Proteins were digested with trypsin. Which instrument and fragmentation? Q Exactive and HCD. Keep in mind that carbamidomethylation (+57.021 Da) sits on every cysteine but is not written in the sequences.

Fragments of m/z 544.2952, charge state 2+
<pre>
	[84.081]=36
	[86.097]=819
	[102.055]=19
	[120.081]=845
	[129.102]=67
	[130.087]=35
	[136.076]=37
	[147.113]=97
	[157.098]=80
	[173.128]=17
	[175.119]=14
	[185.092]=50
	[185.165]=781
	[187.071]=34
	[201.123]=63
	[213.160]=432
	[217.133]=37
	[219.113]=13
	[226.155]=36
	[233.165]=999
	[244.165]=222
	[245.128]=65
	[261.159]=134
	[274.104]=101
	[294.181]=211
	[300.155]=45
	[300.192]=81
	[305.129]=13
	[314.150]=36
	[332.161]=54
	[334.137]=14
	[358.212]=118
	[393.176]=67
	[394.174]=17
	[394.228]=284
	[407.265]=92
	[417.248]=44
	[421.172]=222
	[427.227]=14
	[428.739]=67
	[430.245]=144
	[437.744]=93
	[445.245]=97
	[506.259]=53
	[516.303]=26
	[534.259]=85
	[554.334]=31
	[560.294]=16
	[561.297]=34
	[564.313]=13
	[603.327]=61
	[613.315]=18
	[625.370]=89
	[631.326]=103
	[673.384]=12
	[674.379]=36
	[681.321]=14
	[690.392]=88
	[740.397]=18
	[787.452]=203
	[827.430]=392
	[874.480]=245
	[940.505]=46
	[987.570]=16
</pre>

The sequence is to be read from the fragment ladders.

Charge 2+ and m/z 544.2952 put the neutral mass of the precursor at 1086.576 Da.

y ladder from the C-terminus, baseline water + proton = 19.018:
y1 147.113: +128.095 = K
y2 294.181: +147.068 = F
y3 407.265: +113.084 = L/I
y4 554.334: +147.069 = F
y5 625.370: +71.036 = A
y6 740.397: +115.027 = D
y7 827.430: +87.033 = S
y8 940.505: +113.075 = L/I
Step from the final y ion to the whole peptide (MH+): 147.08 = F

The b series is read from the N-terminus and starts from a proton (1.007):
b2 261.159: +260.152 = maybe F + L/I; order not shown
b? 534.259: +273.100 = maybe C(+57.02) + L/I, or S + W; order not shown
b? 681.321: +147.062 = F
Step from the last b ion to MH+ less water: 388.25 = an open gap

The peptide in the match is FISDAFIFK, at 1086.575 Da by calculation. The steps do not tell L from I, so the letters chosen there are not shown by the ladders.

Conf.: almost certain
Explained peaks:
ion	m/z
y1	147.113
y2	294.181
y3	407.265
y4	554.334
y5	625.370
y6	740.397
y7	827.430
y8	940.505
b2	261.159
b5	534.259
b6	681.321
y1-H2O	129.102
y1-NH3	130.087
a2	233.165
a5	506.259
int. IS-CO	173.128
int. DA	187.071
int. IS	201.123
int. AF	219.113
int. SDA	274.104
int. DAF	334.137
int. SDAF	421.172
Imm-K-NH3	84.081
Imm-L/I	86.097
Imm-F	120.081
Apparently also in the isolation window: VLSPFLWPK/2 at m/z 543.82, with b2 213.160, y2 244.165, b3 300.192, y3 430.245, y5 690.392, y6 787.452, y7 874.480, y8 987.570